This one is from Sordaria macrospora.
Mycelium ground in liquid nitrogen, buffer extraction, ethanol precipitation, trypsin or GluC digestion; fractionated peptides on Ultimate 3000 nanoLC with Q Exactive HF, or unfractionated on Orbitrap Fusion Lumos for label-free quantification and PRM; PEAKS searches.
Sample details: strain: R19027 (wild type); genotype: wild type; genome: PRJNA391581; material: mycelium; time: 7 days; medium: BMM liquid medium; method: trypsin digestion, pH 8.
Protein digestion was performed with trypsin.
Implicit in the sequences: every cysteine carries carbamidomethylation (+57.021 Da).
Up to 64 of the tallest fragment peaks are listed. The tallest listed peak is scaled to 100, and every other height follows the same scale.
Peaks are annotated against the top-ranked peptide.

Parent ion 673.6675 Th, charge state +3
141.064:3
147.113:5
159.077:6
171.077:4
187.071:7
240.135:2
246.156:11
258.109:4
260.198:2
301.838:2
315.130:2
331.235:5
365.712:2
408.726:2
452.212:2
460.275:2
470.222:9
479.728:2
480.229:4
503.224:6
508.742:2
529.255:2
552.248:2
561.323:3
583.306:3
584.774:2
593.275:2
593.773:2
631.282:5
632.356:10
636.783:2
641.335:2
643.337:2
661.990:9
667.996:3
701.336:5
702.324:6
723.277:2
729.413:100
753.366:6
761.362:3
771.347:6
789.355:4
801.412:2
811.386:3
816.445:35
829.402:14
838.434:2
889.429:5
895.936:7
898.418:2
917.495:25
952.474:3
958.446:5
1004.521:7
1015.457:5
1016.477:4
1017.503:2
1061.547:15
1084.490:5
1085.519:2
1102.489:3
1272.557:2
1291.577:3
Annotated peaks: 147.113 [y1 +K] | 260.198 [y2 +L] | 331.235 [y3 +A] | 460.275 [y4 +E] | 561.323 [y5 +T] | 632.356 [y6 +A] | 729.413 [y7 +P] | 816.445 [y8 +S] | 408.726 [y8^2] | 917.495 [y9 +T] | 1004.521 [y10 +S] | 1061.547 [y11 +G] | 187.071 [b2 +GE] | 701.336 [b6] | 829.402 [b8 +GA] | 958.446 [b9 +E] | 479.728 [b9^2] | 1015.457 [b10 +G] | 1102.489 [b11 +S] | 811.386 [b8-H2O] | 1084.490 [b11-H2O] | 593.275 [b12-H2O^2] | 593.773 [b12-NH3^2] | 1272.557 [b13-H2O] | 636.783 [b13-H2O^2] | 771.347 [b16-H2O^2] | 159.077 [a2] | 801.412 [a8] | 667.996 [precursor-NH3^3] | 258.109 [int. EGA] | 315.130 [int. GAEG] | 470.222 [int. PATEA] | 583.306 [int. PATEAL]
Peptide call: GEKKEEGAEGSTSPATEALK
Reliability: very strong
Mods: none | Molecular formula: C83H139N23O35 | Mass error: +0.1 ppm | Matched intensity: 73% | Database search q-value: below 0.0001 | Organism: Sordaria macrospora | Neutral mass: 2017.981 Da | Order not fixed by the main ion series: G1-E2, K3-E6, G7-A8